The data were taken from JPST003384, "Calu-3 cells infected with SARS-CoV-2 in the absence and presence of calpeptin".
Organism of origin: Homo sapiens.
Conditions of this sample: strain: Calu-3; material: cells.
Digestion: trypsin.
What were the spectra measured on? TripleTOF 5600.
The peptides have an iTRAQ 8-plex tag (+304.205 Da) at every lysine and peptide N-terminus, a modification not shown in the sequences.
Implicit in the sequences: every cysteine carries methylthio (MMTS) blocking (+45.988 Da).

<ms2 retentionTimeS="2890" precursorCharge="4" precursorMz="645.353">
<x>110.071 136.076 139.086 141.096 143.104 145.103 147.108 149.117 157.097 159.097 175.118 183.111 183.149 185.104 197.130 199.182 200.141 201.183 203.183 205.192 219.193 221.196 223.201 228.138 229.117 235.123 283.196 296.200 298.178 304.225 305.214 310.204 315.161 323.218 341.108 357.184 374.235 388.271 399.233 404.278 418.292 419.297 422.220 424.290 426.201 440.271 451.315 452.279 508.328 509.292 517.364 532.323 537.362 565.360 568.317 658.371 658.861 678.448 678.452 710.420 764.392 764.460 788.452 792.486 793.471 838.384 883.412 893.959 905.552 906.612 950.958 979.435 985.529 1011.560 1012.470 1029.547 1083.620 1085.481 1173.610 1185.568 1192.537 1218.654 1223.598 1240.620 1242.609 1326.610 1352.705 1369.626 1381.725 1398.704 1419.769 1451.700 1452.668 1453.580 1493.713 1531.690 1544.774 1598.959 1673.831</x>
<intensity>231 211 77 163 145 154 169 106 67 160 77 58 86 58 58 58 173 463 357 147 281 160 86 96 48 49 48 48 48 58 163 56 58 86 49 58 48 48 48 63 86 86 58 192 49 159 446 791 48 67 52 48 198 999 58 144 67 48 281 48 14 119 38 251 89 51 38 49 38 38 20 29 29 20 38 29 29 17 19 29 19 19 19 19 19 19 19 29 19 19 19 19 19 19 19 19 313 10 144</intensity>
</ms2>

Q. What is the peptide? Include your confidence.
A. FLINLEGGDIREESSYK
Certainty: 0.99
Competing matches: nothing close

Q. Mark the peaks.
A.
- 451.315: y1
- 788.452: y4
- 658.371: y8(2+)
- 1544.774: y11
- 1673.831: y12
- 893.959: y13(2+)
- 452.279: b1
- 565.360: b2
- 678.448: b3
- 792.486: b4
- 764.392: y11-NH3(2+)
- 424.290: a1
- 537.362: a2
- 399.233: int(IRE)
- 136.076: Y immonium
- 305.214: intact tag

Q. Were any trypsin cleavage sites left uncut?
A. Missed after R11; count 1.

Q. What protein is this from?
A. Isoleucine--tRNA ligase, mitochondrial (IARS2, Q9NSE4), residues 960 to 976.

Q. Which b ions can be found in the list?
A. b1, b2, b3 and b4.